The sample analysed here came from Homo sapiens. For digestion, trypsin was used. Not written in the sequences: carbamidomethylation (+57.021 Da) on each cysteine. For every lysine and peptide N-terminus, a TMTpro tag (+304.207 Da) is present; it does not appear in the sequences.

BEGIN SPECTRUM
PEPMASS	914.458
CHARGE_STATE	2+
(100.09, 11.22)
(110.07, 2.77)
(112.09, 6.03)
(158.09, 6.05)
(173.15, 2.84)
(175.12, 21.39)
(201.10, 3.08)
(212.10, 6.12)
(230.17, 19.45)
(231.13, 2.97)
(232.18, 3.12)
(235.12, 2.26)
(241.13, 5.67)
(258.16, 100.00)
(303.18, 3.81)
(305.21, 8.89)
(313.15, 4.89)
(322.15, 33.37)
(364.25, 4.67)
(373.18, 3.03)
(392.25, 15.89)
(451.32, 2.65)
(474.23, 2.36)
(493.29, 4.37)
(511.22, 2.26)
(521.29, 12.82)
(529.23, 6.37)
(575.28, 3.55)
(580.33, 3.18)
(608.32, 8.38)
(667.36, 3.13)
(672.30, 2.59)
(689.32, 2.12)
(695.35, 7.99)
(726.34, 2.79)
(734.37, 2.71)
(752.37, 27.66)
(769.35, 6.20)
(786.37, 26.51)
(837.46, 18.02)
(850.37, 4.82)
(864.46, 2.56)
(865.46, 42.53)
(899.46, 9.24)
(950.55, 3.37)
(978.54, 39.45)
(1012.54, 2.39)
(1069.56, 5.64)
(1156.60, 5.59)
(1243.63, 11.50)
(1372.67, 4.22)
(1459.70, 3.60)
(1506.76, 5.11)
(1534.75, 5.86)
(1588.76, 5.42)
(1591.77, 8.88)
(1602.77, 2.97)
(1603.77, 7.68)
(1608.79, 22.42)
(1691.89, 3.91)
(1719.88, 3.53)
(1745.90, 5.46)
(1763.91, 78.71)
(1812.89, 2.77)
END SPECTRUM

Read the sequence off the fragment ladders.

Precursor (2+) at m/z 914.458: neutral mass 1826.901 Da.

y ladder from the C-terminus, baseline water + proton = 19.018:
y1 175.12: +156.10 = R
y2 322.15: +147.03 = M(+15.99)
y? 850.37: +528.22 = an unassigned stretch
From the end of the y ladder to the whole peptide (MH+): 977.54 = an unassigned stretch

b ions: N-terminus first, starting mass one proton (1.007):
b1 392.25: +391.24 = S with the terminal +304.21
b2 521.29: +129.04 = E
b3 608.32: +87.03 = S
b4 695.35: +87.03 = S
b5 752.37: +57.02 = G
b6 865.46: +113.09 = L/I
b7 978.54: +113.08 = L/I
b? 1506.76: +528.22 = an unassigned stretch
From the last b ion to the whole peptide (MH+ - H2O): 303.14 = a gap that may be M(+15.99) + R (this step gives no order)

What the steps support is SESSGLL[528.22 Da]M(ox)R; they leave the rest open. Any L could be I.

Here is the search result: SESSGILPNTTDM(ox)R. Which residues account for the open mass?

Gap 528.22 -> PNTTD (528.218)
Total: 1826.900 Da calculated, 1826.901 Da from the precursor.

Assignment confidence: very strong, 99%
Ions assigned: 258.16 = y2-CH4SO | 865.46 = b6 | 978.54 = b7 | 322.15 = y2 | 752.37 = b5 | 786.37 = y7-CH4SO | 175.12 = y1 | 837.46 = a6 | 392.25 = b1 | 521.29 = b2 | 1243.63 = y12-CH4SO | 899.46 = y8-CH4SO | 305.21 = whole tag | 608.32 = b3 | 695.35 = b4 | 529.23 = int(PNTTD) | 158.09 = y1-NH3 | 112.09 = imm(R-NH3) | 1069.56 = y10-CH4SO | 1156.60 = y11-CH4SO | 1506.76 = b12 | 313.15 = int(PNT) | 850.37 = y7 | 364.25 = a1 | 493.29 = a2 | 1372.67 = y13-CH4SO | 575.28 = y5-CH4SO | 950.55 = a7 | 580.33 = a3 | 667.36 = a4 | 373.18 = y3-CH4SO | 734.37 = b5-H2O | 1012.54 = y9-CH4SO | 474.23 = y4-CH4SO | 689.32 = y6-CH4SO